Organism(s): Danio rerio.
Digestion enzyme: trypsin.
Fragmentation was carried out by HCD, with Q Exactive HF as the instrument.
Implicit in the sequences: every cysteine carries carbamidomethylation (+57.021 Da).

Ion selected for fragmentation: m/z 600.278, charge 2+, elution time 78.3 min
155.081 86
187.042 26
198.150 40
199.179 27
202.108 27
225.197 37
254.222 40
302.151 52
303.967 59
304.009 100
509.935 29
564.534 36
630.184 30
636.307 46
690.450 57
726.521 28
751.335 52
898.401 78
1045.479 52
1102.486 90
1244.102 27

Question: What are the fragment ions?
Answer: y5+ 636.307 | y6+ 751.335 | y7+ 898.401 | y8+ 1045.479 | y9+ 1102.486 | b2+ 155.081 | b3+ 302.151

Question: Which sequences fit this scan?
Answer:
  PGFFDFEGQR: 99%

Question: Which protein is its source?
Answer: Acyl-CoA-binding domain-containing protein 6 (acbd6, Q4V8X4), residues 103 to 112.

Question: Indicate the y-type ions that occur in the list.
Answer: y5, y6, y7, y8 and y9.

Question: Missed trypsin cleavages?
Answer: No, none.

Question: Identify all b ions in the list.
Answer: b2 and b3.